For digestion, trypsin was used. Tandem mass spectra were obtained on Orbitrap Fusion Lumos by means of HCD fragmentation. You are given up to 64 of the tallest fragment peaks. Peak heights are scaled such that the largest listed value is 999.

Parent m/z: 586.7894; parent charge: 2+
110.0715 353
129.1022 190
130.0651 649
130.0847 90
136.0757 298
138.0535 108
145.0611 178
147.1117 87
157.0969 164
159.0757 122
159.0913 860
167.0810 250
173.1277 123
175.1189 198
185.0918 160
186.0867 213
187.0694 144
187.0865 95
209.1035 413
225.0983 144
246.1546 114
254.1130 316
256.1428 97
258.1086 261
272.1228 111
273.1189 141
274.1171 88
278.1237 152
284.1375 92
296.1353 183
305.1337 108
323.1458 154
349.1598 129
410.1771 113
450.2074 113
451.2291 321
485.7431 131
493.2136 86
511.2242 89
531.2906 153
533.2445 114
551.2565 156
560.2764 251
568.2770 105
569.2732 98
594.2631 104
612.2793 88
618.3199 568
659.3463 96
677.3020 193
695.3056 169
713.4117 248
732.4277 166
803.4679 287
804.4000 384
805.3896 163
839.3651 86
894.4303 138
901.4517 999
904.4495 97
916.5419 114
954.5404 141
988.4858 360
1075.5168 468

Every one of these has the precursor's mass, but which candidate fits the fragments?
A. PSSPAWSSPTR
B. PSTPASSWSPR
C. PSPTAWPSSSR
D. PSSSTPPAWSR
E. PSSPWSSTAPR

Option E. Ion types: b and y; matched: 8 for A, 4 for B, 4 for C, 7 for D and 10 for E.

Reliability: very strong, 99%
Interpreted peaks: 175.1189: y1 +R | 531.2906: y5 | 618.3199: y6 +S | 804.4000: y7 +W | 901.4517: y8 +P | 451.2291: y8++ | 988.4858: y9 +S | 1075.5168: y10 +S | 185.0918: b2 +PS | 272.1228: b3 +S | 485.7431: y9-H2O++ | 167.0810: b2-H2O | 254.1130: b3-H2O | 157.0969: a2 | 256.1428: internal-PW-CO | 274.1171: internal-WS | 284.1375: internal-PW | 159.0913: imm W